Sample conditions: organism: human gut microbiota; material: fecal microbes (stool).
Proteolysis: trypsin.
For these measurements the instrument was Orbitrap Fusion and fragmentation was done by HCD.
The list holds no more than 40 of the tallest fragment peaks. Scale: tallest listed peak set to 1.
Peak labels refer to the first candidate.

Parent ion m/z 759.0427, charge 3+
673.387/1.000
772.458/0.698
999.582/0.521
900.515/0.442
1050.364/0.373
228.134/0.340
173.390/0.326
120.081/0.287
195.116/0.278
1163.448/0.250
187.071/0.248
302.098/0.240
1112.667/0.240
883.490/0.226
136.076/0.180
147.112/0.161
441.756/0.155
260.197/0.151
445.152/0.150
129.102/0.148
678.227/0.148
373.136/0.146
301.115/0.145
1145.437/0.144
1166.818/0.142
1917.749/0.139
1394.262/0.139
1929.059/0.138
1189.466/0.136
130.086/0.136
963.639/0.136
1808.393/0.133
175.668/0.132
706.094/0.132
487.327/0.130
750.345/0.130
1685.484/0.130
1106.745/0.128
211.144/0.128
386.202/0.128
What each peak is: y1 +K at 147.112, y2 +L at 260.197, y4 +NL at 487.327, y6 +GE at 673.387, y7 +V at 772.458, y8 +Q at 900.515, y9 +V at 999.582, y10 +L at 1112.667, b2 +AD at 187.071, b3 +D at 302.098, b4 +A at 373.136, b10 at 1050.364, b11 +L at 1163.448, y1-H2O at 129.102, y1-NH3 at 130.086, y8-NH3 at 883.490, y8-H2O++ at 441.756, b11-H2O at 1145.437, int. VQ at 228.134, int. GEN at 301.115
Best candidate: ADDASEANM[Oxidation]ELLVQVGENLLK (secure, 99%)
PTMs: oxidation on M9 | Explained intensity: 65% | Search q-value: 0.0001 | Residues the ladder does not order: A1-D2, S5-E10, G16-E17, N18-L19